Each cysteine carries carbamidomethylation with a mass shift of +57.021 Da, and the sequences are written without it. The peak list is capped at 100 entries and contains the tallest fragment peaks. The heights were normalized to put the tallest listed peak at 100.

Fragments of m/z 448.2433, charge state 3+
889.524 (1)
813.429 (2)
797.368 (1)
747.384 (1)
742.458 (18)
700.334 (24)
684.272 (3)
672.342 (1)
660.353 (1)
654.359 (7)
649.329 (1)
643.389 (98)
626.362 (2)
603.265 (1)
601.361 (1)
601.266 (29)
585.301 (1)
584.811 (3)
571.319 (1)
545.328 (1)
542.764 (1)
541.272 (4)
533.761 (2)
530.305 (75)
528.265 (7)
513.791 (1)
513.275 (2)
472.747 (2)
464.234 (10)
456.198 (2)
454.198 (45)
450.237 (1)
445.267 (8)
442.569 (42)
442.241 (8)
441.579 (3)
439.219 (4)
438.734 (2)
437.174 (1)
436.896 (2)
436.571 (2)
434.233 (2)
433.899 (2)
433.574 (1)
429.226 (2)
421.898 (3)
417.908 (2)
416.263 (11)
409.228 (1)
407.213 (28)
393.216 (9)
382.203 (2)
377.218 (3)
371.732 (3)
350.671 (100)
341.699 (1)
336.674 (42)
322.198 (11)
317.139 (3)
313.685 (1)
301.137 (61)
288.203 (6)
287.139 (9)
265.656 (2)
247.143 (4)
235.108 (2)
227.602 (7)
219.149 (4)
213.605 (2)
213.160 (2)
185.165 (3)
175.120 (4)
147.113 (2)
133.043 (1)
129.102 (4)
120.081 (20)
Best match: CRHFVINQLR
Conf.: 99%
PTMs: only the fixed ones
Calculated mass: 1341.7088 Da
Backbone bonds with an ion: 8 of 9
Assignments: F immonium = 120.081; a1 = 133.043; y1 = 175.120; int. VI-CO = 185.165; int. VI = 213.160; int. FV-CO = 219.149; b3^2 = 227.602; int. FV = 247.143; y4^2 = 265.656; y2 = 288.203; b4^2 = 301.137; y5-NH3^2 = 313.685; b2 = 317.139; y5^2 = 322.198; b5^2 = 350.671; y6^2 = 371.732; b6^2 = 407.213; y3 = 416.263; b3-NH3 = 437.174; parent-H2O^3 = 442.241; parent-NH3^3 = 442.569; y7^2 = 445.267; b3 = 454.198; b7^2 = 464.234; y4-NH3 = 513.275; y8^2 = 513.791; b8^2 = 528.265; y4 = 530.305; b9^2 = 584.811; b4 = 601.266; y5-NH3 = 626.362; y5 = 643.389; a5 = 672.342; b5 = 700.334; y6 = 742.458; y7 = 889.524

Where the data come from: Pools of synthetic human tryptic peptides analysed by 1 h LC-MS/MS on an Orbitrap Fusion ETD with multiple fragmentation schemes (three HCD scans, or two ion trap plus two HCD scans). Sample details: run type: standard. Method used for fragmentation: HCD. Origin: chemical peptide synthesis.